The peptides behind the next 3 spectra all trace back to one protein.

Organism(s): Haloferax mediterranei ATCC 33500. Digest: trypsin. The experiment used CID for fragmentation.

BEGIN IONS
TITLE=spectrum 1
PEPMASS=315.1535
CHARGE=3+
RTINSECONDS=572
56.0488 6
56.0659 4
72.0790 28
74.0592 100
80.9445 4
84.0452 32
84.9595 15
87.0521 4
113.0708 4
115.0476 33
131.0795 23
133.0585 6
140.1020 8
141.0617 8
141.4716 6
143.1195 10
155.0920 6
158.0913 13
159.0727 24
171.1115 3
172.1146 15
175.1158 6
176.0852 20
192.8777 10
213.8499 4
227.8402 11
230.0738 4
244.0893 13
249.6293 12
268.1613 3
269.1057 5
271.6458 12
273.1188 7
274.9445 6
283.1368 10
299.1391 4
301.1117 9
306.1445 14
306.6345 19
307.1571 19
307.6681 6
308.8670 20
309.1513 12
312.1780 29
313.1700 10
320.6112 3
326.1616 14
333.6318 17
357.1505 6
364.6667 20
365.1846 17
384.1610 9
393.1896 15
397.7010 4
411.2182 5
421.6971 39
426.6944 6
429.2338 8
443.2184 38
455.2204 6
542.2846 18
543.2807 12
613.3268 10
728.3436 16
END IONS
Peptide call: TGGDAVMHR
ID confidence: 0.99
Interpreted peaks: 72.0790 is imm V, 74.0592 is a1, 131.0795 is a2, 158.0913 is y1-NH3, 171.1115 is internal AV, 175.1158 is y1, 269.1057 is internal MH, 271.6458 is y4 2+, 301.1117 is internal GGDA, 309.1513 is precursor-H2O 3+, 312.1780 is y2, 393.1896 is y7 2+, 421.6971 is y8 2+, 443.2184 is y3, 542.2846 is y4, 613.3268 is y5, 728.3436 is y6

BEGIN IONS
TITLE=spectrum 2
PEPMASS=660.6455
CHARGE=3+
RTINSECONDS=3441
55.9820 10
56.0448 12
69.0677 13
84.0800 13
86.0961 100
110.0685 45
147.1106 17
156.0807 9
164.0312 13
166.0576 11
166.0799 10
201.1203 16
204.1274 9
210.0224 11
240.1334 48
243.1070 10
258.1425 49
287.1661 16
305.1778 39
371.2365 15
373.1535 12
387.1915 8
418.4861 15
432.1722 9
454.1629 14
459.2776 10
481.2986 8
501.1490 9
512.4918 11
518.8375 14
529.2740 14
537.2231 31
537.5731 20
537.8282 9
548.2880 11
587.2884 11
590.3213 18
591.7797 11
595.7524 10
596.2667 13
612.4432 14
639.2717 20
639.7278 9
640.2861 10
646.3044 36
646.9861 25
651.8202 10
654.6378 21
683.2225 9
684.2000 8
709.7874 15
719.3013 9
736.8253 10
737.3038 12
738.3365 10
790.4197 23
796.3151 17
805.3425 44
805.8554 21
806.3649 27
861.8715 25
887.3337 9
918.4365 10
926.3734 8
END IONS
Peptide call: [+43.0058]-TLIHGEDDEHSLDGITGK
ID confidence: 0.90
Interpreted peaks: 84.0800 is imm K-NH3, 86.0961 is imm L/I, 110.0685 is imm H, 147.1106 is y1, 201.1203 is y4-NH3 2+, 240.1334 is b2-H2O, 258.1425 is b2, 287.1661 is y3-H2O, 305.1778 is y3, 590.3213 is y6, 595.7524 is b10 2+, 639.2717 is b11 2+, 654.6378 is precursor-H2O 3+, 736.8253 is y14 2+, 790.4197 is y8, 805.3425 is y15 2+, 918.4365 is y17 2+

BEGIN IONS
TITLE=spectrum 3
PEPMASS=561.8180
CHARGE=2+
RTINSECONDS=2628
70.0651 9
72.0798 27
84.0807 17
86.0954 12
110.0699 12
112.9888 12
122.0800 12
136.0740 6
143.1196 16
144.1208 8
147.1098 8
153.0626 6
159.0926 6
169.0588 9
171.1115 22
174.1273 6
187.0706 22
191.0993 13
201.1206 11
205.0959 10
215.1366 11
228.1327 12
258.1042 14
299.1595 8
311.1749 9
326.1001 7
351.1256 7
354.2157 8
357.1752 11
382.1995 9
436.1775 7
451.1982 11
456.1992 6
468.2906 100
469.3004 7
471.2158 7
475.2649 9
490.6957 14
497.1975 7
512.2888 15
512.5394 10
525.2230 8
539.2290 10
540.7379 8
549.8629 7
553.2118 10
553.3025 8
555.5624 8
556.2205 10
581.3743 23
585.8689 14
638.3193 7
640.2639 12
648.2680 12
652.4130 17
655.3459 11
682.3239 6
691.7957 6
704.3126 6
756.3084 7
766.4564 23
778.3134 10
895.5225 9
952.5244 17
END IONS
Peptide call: VAGENAIPRPV
ID confidence: 0.99
Interpreted peaks: 70.0651 is imm P, 72.0798 is imm V, 86.0954 is imm L/I, 143.1196 is a2, 169.0588 is internal GE-H2O, 171.1115 is b2, 187.0706 is internal GE, 215.1366 is y2, 228.1327 is b3, 354.2157 is y3-NH3, 357.1752 is b4, 468.2906 is y4, 471.2158 is b5, 512.2888 is y10 2+, 525.2230 is b6-NH3, 553.3025 is precursor-NH3 2+, 581.3743 is y5, 638.3193 is b7-NH3, 652.4130 is y6, 655.3459 is b7, 766.4564 is y7, 952.5244 is y9

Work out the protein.
Extracellular solute-binding protein (rbsB-2, I3R826).

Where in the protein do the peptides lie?
TLIHGEDDEHSLDGITGK (293-310), TGGDAVMHR (329-337), VAGENAIPRPV (458-468).

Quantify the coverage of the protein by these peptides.
38 out of 511 residues (7%).